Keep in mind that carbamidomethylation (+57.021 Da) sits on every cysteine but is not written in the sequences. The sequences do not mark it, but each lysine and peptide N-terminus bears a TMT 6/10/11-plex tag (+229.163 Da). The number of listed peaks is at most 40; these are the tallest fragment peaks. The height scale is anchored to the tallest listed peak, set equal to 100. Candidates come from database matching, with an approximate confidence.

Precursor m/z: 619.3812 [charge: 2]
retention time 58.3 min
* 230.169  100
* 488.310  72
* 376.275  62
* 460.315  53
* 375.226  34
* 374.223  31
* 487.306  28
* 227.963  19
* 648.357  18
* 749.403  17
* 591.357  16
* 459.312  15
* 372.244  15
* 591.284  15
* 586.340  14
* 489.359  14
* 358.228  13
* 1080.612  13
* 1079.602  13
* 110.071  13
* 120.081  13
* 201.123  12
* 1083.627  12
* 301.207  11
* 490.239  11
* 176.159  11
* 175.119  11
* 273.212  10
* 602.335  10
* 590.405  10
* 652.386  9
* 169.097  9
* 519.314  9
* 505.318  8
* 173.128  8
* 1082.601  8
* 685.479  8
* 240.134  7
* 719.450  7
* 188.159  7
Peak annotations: imm(F) 120.081, tag ion 230.169, a1 273.212, b1 301.207, b2 372.244, y1 376.275, y2 489.359, b3 519.314, y3 590.405, b4 648.357, y4 719.450, b5 749.403
Sequence: AAFETIK
Match confidence: 99%
Theoretical neutral mass: 1236.7484 Da; Precursor error: -0.4 ppm; Backbone bonds with an ion: 6 of 6; From protein: Probable isocitrate dehydrogenase [NAD] subunit alpha, mitochondrial (Idh3a, Q9VWH4); Organism: Drosophila melanogaster; Precursor neutral mass: 1236.748 Da; Order not shown by the fragments: none

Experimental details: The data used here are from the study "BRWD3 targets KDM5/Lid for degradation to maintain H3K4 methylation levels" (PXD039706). This one is from Drosophila melanogaster. Experimental condition: material: embryos; time: 18-24 h after egg laying; extract: anti-HA immunoprecipitation; mixed conditions: BRWD3-HA IP and Oregon-R control IP, 3 replicates each. Digestion protease: trypsin. Measured on Orbitrap Fusion (HCD).